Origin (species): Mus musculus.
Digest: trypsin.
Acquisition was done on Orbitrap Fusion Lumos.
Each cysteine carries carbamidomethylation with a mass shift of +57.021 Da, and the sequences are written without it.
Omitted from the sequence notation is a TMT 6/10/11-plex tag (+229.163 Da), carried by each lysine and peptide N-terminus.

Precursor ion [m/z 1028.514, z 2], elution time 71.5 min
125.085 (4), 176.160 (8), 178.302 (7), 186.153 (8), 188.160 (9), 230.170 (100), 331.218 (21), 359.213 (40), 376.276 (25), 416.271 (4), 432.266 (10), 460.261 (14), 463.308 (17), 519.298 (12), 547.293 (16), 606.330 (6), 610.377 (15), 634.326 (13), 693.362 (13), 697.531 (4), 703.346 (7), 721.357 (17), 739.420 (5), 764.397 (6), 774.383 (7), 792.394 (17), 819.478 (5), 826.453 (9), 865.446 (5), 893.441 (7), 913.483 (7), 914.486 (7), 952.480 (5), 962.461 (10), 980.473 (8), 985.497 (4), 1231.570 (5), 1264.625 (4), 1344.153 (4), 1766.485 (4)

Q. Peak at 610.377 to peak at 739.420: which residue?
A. They sit 129.043 apart, and that matches glutamate (E) (residue mass 129.043).

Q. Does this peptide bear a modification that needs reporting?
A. No modification to report.

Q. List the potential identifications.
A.
1) ETSSSATSYSSEFSK (confidence 99%)

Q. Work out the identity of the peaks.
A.
- 230.170: cleaved tag
- 359.213: b1
- 376.276: y1
- 331.218: a1
- 463.308: y2
- 721.357: b5
- 792.394: b6
- 547.293: b3
- 610.377: y3
- 460.261: b2
- 693.362: a5
- 634.326: b4
- 519.298: a3
- 432.266: a2
- 962.461: b8-H2O
- 826.453: y5
- 980.473: b8
- 914.486: y6 M+1
- 703.346: b5-H2O
- 913.483: y6
- 774.383: b6-H2O
- 893.441: b7
- 764.397: a6
- 606.330: a4
- 739.420: y4
- 865.446: a7
- 952.480: a8
- 1264.625: y9